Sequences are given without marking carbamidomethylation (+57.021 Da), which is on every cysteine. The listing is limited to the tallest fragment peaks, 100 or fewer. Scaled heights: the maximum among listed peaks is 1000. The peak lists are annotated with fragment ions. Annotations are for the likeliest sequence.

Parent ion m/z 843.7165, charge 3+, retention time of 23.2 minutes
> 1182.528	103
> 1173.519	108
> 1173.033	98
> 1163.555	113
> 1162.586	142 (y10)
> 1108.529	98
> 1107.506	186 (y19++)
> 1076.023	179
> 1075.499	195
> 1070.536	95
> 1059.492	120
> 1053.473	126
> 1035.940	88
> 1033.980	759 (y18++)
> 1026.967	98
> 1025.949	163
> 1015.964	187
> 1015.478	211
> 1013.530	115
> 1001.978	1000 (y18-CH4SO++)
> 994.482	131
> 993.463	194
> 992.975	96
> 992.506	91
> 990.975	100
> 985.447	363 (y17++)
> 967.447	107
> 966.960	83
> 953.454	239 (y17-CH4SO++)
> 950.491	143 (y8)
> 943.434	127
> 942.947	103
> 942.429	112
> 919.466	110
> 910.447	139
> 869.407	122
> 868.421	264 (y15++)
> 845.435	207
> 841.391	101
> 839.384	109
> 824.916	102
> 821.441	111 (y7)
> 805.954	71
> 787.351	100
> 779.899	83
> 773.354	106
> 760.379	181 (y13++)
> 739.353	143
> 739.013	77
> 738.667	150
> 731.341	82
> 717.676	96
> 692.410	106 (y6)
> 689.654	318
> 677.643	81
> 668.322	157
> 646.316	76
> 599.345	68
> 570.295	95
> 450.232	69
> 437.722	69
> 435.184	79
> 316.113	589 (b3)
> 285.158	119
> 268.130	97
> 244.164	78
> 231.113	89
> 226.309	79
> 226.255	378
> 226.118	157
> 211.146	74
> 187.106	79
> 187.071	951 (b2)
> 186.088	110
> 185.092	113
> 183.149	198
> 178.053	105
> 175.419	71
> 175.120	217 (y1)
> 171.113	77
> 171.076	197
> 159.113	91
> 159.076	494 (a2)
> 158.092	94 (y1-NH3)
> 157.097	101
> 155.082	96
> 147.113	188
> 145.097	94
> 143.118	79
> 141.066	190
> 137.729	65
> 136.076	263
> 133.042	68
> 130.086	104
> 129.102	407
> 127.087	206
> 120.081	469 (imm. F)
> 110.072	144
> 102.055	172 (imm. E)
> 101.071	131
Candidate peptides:
#1 GEEFPSM(ox)SESRNPDEEGLFTVR - 90%
Modifications: oxidation on M7
Monoisotopic mass: 2528.1125 Da
Error: +6.0 ppm
Intensity explained: 39%
Bonds covered: 11 of 21
Observed mass: 2528.128 Da
Order not fixed by the main ion series: G1-E2, S6-M7, S8-E9, S10-N12, P13-D14, G17-V21

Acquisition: Enzyme: trypsin. MS instrument: Orbitrap Exploris 480.